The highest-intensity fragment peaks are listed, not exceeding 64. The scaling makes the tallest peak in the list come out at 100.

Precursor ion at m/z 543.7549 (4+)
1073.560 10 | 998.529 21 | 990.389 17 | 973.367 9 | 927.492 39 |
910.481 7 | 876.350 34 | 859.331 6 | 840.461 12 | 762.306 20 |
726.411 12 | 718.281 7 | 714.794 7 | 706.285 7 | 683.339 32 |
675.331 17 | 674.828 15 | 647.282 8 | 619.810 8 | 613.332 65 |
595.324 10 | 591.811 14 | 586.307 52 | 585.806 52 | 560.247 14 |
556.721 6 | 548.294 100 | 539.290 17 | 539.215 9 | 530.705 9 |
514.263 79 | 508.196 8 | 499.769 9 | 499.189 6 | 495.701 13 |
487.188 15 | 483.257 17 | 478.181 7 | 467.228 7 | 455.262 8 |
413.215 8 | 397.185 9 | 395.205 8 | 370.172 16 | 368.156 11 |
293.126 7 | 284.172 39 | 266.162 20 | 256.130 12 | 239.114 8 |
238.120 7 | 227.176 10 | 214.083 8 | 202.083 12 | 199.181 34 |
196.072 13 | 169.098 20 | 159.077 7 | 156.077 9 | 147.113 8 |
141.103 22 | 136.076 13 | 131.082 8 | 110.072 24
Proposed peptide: GTTHYSDNNSPASNIVTEHK
Reliability: 0.99
Other contenders: none
PTMs: none
Molecular formula: C90H138N28O35
Bond coverage: 17 of 19
From protein: Gametocyte-specific factor 1 (GTSF1, Q8WW33)
Protein positions: 122-141
Interpreted peaks: 110.072 [imm(H)]; 131.082 [a2]; 136.076 [imm(Y)]; 141.103 [internal-PA-CO]; 147.113 [y1]; 159.077 [b2]; 169.098 [internal-PA]; 202.083 [internal-NS]; 238.120 [internal-SPA-H2O]; 239.114 [internal-TH]; 256.130 [internal-SPA]; 266.162 [y2-H2O]; 284.172 [y2]; 368.156 [internal-TEH]; 370.172 [internal-NSPA]; 395.205 [y3-H2O]; 397.185 [b4]; 413.215 [y3]; 467.228 [internal-VTEH]; 483.257 [internal-PASNI]; 487.188 [b9-NH3^2]; 495.701 [b9^2]; 499.769 [y9^2]; 514.263 [y4]; 530.705 [b10-NH3^2]; 539.215 [b10^2]; 539.290 [y10-H2O^2]; 548.294 [y10^2]; 560.247 [b5]; 591.811 [y11^2]; 595.324 [y5-H2O]; 613.332 [y5]; 647.282 [b6]; 714.794 [b14-H2O^2]; 726.411 [y6]; 762.306 [b7]; 840.461 [y7]; 859.331 [b8-NH3]; 876.350 [b8]; 927.492 [y8]; 973.367 [b9-NH3]; 990.389 [b9]; 998.529 [y9]

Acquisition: Sampled organism(s): Homo sapiens. Fragmented using HCD.